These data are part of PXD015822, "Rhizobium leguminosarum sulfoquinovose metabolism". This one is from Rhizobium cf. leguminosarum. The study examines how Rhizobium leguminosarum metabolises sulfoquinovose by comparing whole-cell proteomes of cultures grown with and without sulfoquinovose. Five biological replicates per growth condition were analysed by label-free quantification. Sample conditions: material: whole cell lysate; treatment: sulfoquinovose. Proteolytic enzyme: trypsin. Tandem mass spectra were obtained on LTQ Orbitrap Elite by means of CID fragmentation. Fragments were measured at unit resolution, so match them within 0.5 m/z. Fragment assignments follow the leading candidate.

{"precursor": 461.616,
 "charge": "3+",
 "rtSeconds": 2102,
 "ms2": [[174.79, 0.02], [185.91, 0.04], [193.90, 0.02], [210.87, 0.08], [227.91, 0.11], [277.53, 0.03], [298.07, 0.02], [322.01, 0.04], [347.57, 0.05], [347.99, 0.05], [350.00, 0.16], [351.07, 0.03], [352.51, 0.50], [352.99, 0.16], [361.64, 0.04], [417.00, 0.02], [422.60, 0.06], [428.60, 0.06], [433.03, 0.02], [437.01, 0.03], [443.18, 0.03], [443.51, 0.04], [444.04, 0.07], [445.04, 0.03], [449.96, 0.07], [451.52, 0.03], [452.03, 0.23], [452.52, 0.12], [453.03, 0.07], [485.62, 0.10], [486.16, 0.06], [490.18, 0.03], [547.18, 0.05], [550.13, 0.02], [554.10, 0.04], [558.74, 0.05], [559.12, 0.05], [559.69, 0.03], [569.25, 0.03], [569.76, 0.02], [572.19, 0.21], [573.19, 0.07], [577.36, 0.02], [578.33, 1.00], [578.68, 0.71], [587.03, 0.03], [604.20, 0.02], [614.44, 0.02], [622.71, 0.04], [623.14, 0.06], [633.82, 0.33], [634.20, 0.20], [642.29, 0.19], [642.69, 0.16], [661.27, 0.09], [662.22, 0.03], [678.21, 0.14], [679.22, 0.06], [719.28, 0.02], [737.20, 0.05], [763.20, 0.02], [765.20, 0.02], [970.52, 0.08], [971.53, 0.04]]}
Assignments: 547.18 is y5, 661.27 is y6, 970.52 is y9, 485.62 is y9²⁺, 578.33 is y11²⁺, 642.29 is y12²⁺, 227.91 is b2, 623.14 is b6, 361.64 is b7²⁺, 443.18 is y4-NH3, 210.87 is b2-NH3, 352.51 is b7-H2O²⁺, 633.82 is y12-NH3²⁺ or y12-H2O²⁺, 662.22 is y6+i, 971.53 is y9+i
Best hit: VQGKPIVNSISLK 0.99
Mods: none | Molecular formula: C62H111N17O18 | Theoretical neutral mass: 1381.8293 Da | Explained intensity: 43% | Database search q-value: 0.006